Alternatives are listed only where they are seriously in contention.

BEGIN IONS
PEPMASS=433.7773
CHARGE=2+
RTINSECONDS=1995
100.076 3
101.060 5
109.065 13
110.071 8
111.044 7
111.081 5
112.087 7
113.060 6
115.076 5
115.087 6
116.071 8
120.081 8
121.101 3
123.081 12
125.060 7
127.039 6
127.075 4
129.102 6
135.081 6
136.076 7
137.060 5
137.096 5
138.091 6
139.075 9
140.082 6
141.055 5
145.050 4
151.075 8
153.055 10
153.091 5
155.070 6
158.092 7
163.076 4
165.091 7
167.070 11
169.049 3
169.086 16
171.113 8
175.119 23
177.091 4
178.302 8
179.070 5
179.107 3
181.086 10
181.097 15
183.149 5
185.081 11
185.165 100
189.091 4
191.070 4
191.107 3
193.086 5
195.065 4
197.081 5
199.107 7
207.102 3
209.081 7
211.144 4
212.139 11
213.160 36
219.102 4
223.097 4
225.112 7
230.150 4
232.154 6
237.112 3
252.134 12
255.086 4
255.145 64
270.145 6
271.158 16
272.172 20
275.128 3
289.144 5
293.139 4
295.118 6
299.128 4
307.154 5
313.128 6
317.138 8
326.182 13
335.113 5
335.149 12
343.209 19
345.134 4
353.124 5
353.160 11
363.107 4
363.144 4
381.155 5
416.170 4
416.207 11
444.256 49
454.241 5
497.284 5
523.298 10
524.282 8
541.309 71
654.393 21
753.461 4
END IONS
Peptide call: LVLPTAPR
Match confidence: firm
Not ruled out: n/a
Elemental formula: C40H71N11O10
Intensity explained: 52%
Protein match: RRM domain-containing protein (O3P69_014662, A0AAW0TZ54)
Precursor neutral mass: 865.540 Da
Residues the ladder does not order: none
Peaks accounted for:
  185.17 a2
  541.31 y5
  255.15 y2-NH3
  444.26 y4
  213.16 b2
  175.12 y1
  654.39 y6
  272.17 y2
  343.21 y3
  271.16 y5²⁺
  181.10 internal PT-H2O
  326.18 y3-NH3
  252.13 internal PTA-H2O
  523.30 y5-H2O
  524.28 y5-NH3
  171.11 internal PT-CO
  158.09 y1-NH3
  199.11 internal PT
  112.09 imm(R-NH3)
  270.15 internal PTA
  183.15 internal LP-CO
  211.14 internal LP
  753.46 y7

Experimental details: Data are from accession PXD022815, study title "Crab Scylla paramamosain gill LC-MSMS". This one is from Scylla paramamosain. The digestion used trypsin. Instrument: Orbitrap Fusion Lumos (fragmentation by HCD).